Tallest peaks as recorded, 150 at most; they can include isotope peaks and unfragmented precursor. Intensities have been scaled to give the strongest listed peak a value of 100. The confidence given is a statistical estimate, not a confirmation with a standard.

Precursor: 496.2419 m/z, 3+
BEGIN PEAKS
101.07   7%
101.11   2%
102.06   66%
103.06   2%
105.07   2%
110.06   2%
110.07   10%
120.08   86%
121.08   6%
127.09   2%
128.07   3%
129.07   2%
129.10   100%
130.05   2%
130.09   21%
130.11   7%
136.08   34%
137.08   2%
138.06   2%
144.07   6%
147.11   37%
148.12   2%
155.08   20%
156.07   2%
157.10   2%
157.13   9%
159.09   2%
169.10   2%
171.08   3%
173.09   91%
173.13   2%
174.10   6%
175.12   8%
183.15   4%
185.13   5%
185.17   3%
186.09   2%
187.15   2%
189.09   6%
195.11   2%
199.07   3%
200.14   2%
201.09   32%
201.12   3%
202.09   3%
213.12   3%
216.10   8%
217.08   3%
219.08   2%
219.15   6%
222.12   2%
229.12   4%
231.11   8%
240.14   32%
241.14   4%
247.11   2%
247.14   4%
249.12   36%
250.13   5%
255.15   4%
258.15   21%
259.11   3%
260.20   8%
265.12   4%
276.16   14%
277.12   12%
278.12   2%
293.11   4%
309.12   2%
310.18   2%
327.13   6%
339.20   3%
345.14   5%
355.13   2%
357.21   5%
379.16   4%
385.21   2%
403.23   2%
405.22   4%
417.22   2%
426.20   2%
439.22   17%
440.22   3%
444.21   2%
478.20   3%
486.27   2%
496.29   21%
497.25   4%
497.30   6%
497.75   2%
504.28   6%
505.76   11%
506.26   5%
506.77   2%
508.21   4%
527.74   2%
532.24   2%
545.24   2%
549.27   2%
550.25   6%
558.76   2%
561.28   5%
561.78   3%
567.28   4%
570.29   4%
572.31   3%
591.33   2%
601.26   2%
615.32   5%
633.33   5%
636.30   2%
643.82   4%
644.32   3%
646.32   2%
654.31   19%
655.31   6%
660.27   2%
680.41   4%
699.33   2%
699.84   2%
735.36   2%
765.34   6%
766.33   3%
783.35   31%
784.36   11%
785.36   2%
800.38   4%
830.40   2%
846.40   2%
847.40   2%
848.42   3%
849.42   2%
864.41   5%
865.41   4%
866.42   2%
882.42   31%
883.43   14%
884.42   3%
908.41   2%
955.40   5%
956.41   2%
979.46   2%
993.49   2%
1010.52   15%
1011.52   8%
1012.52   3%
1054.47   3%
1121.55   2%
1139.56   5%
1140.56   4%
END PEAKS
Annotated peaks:
147.11: y1 +K
276.16: y2 +E
439.22: y3 +Y
567.28: y4 +Q
654.31: y5 +S
783.35: y6 +E
882.42: y7 +V
1010.52: y8 +K
505.76: y8^2
1139.56: y9 +E
570.29: y9^2
643.82: y10^2 +F
201.09: b2 +AE
129.10: y1-18
130.09: y1-17
258.15: y2-18
549.27: y4-18
550.25: y4-17
636.30: y5-18
765.34: y6-18
766.33: y6-17
864.41: y7-18
993.49: y8-17
1121.55: y9-18
561.28: y9-18^2
699.33: y11-18^2
173.09: a2
189.09: ES-28 internal
199.07: ES-18 internal
201.12: VE-28 internal
216.10: SQ internal
217.08: ES internal
229.12: VE internal
249.12: EF-28 internal
259.11: EF-18 internal
265.12: YE-28 internal
277.12: EF internal
293.11: YE internal
327.13: ESQ-18 internal
339.20: EKV-18 internal
345.14: ESQ internal
357.21: EKV internal
379.16: SQY internal
405.22: FEK internal
444.21: VESQ internal
504.28: FEKV internal
508.21: ESQY internal
101.07: imm(Q)
101.11: imm(K)
102.06: imm(E)
120.08: imm(F)
136.08: imm(Y)
103.06: imm(E) 13C
121.08: imm(F) 13C
130.11: y1-18 13C
137.08: imm(Y) 13C
148.12: y1 13C
174.10: a2 13C
202.09: b2 13C
250.13: EF-28 internal 13C
278.12: EF internal 13C
440.22: y3 13C
506.26: y8^2 13C
506.77: y8^2 13C2
561.78: y9-18^2 13C
644.32: y10^2 13C
655.31: y5 13C
699.84: y11-18^2 13C
784.36: y6 13C
785.36: y6 13C2
865.41: y7-18 13C
866.42: y7-18 13C2
883.43: y7 13C
884.42: y7 13C2
1011.52: y8 13C
1012.52: y8 13C2
1140.56: y9 13C
Rank 1: AEFEKVESQYEK
Match confidence: very high
Molecular formula: C66H99N15O24 | Precursor error: +3.4 ppm | Share of listed intensity explained: 76% | Bond coverage: 10 of 11 | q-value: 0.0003

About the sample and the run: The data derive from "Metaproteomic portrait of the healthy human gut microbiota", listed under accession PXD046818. Sample details: organism: human gut metagenome; material: feces; clinical group: healthy. The peptides result from digestion with trypsin. Fragmentation: HCD; instrument: orbitrap.